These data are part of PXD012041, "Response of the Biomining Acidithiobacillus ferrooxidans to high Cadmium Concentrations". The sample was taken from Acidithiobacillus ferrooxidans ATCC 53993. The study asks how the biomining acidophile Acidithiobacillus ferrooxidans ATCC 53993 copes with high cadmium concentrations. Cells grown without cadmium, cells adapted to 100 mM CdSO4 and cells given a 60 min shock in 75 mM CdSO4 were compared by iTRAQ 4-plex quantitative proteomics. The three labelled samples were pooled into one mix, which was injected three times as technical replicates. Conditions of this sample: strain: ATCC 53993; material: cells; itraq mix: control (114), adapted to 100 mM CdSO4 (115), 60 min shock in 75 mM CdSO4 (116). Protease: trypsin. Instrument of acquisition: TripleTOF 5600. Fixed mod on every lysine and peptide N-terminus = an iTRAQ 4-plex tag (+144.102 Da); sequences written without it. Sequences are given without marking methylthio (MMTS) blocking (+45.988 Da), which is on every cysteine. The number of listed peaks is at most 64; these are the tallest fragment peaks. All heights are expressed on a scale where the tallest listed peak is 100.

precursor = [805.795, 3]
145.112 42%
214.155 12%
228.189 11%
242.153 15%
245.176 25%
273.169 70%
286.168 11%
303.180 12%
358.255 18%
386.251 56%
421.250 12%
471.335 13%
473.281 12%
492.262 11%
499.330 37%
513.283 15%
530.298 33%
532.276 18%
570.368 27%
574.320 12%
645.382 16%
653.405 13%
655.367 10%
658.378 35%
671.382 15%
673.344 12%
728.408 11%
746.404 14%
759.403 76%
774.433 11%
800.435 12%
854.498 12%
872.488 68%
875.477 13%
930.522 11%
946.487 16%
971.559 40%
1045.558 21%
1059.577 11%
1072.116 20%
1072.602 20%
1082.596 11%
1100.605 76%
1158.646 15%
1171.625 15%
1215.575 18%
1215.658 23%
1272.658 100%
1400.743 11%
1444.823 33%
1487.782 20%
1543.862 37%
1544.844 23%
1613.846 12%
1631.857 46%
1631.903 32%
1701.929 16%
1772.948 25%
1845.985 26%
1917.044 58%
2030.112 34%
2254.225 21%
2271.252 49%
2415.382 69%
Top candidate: QLIATISKGDEVITQGGLAGR - firm, 99%
Mods: only the fixed ones; Theoretical neutral mass: 2414.3737 Da; Explained intensity: 61%; Bond coverage: 14 of 20; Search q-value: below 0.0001; Taxon: Acidithiobacillus ferrooxidans; Observed mass: 2414.363 Da; Stretches of unproven order: T5-I6, G9-D10, T14-Q15, G17-L18, A19-R21
Fragment assignments: 245.176 a(1); 273.169 b(1); 303.180 y(3); 358.255 a(2); 386.251 b(2); 471.335 a(3); 473.281 y(5); 499.330 b(3); 513.283 y(6)-NH3; 530.298 y(6); 570.368 b(4); 653.405 b(5)-H2O; 759.403 y(8); 854.498 b(7)-NH3; 872.488 y(9); 971.559 y(10); 1072.116 y(20)(2+); 1082.596 y(11)-H2O; 1100.605 y(11); 1272.658 y(13); 1444.823 b(11); 1544.844 y(14); 1613.846 y(15)-H2O; 1631.903 y(15); 1845.985 y(17); 1917.044 y(18); 2030.112 y(19); 2415.382 p